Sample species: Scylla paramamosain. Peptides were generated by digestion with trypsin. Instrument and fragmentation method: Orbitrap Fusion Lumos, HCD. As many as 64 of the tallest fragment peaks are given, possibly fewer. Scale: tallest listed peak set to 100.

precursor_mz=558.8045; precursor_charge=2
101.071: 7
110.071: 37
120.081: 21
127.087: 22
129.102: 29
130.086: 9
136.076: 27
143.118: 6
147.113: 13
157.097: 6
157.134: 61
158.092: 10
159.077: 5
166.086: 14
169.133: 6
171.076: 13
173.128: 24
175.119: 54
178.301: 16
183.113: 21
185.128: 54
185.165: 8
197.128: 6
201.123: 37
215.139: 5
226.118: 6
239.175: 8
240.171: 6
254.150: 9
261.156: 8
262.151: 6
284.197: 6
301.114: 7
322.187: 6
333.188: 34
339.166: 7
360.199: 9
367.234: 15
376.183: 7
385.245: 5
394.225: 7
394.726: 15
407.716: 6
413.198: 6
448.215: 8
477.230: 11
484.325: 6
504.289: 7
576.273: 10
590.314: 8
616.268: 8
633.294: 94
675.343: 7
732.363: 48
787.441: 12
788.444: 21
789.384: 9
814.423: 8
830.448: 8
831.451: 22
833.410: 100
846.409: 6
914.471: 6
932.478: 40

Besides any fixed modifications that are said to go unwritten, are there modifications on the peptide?
No modifications to list.

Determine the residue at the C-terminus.
Residue: arginine (R).

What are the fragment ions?
mz,ion
175.119,y1 +R
262.151,y2 +S
333.188,y3 +A
448.215,y4 +D
576.273,y5 +Q
633.294,y6 +G
732.363,y7 +V
833.410,y8 +T
932.478,y9 +V
185.128,b2 +AL
284.197,b3 +V
385.245,b4 +T
158.092,y1-NH3
616.268,y6-NH3
914.471,y9-H2O
367.234,b4-H2O
157.134,a2
129.102,int VG-CO
157.097,int VG
159.077,int AS
173.128,int VT-CO
183.113,int VT-H2O
201.123,int VT
301.114,int GQD
101.071,immonium Q

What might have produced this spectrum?
- ALVTVGQDASR, probability 99%

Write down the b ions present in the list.
b2, b3 and b4.

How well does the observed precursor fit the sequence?
We calculate m/z 558.8040, so the error is +0.9 ppm.